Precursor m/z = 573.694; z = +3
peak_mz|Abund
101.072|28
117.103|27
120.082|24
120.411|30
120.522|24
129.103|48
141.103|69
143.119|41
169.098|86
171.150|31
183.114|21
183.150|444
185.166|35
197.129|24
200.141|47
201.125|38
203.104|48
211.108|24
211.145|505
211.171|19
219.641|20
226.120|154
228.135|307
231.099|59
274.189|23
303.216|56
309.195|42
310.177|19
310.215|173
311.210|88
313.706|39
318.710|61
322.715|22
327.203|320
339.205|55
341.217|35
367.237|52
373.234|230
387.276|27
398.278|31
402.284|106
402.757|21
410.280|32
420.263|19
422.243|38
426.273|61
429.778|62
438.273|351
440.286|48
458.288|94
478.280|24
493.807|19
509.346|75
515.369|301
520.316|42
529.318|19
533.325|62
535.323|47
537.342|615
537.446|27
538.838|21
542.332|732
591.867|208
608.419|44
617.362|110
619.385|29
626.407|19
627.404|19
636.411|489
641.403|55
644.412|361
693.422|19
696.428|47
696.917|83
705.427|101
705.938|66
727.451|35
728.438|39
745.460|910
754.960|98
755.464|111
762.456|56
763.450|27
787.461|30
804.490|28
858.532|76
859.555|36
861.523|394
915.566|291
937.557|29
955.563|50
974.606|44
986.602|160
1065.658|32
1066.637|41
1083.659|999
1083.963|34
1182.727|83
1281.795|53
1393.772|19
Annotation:
| m/z | ion |
|---|---|
| 303.216 | y2 |
| 402.284 | y3 |
| 515.369 | y4 |
| 644.412 | y5 |
| 745.460 | y6 |
| 373.234 | y6 2+ |
| 429.778 | y7 2+ |
| 915.566 | y8 |
| 458.288 | y8 2+ |
| 986.602 | y9 |
| 493.807 | y9 2+ |
| 1083.659 | y10 |
| 542.332 | y10 2+ |
| 1182.727 | y11 |
| 591.867 | y11 2+ |
| 1281.795 | y12 |
| 641.403 | y12 2+ |
| 705.427 | y13 2+ |
| 754.960 | y14 2+ |
| 211.145 | b2 |
| 310.215 | b3 |
| 438.273 | b4 |
| 537.342 | b5 |
| 636.411 | b6 |
| 861.523 | b9 |
| 974.606 | b10 |
| 129.103 | y1-H2O |
| 626.407 | y5-H2O |
| 313.706 | y5-H2O 2+ |
| 727.451 | y6-H2O |
| 728.438 | y6-NH3 |
| 1066.637 | y10-NH3 |
| 533.325 | y10-H2O 2+ |
| 696.428 | y13-H2O 2+ |
| 696.917 | y13-NH3 2+ |
| 420.263 | b4-H2O |
| 520.316 | b5-NH3 |
| 619.385 | b6-NH3 |
| 183.150 | a2 |
| 410.280 | a4 |
| 509.346 | a5 |
| 608.419 | a6 |
| 141.103 | internal PA-CO |
| 169.098 | internal PA |
| 197.129 | internal VP |
| 200.141 | internal VQ-CO |
| 203.104 | internal TE-CO |
| 226.120 | internal PAG |
| 228.135 | internal VQ |
| 231.099 | internal TE |
| 327.203 | internal VQV |
| 339.205 | internal PAGI |
| 341.217 | internal LVQ |
| 367.237 | internal VVPA |
| 426.273 | internal VQVV |
| 440.286 | internal LVQV |
| 101.072 | imm Q |
| 755.464 | y14 2+ 13C |
Proposed sequence: PLVQVVPAGITEIVRK
Probability: 99%
Modified residues: none
Formula: C79H139N21O21
Matched intensity: 87%
Bond coverage: 13 of 15
From protein: DsrE/DsrF-like family (DEACI_1552, A0A8S0W884)
Location: 104-119
Species: Acididesulfobacillus acetoxydans
Observed mass: 1718.060 Da
Specificity: one end was not made by the enzyme

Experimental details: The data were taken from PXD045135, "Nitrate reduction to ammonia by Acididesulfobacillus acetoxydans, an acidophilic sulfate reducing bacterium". The sample was prepared from Acididesulfobacillus acetoxydans. Experimental condition: strain: DSM 29876; material: cells; medium: anoxic basal medium with glycerol and yeast extract; time: mid-exponential phase; treatment: nitrate as electron acceptor (20 mM nitrate). Digestion protease: trypsin. Fragmentation by HCD; spectra measured on Orbitrap Exploris 480.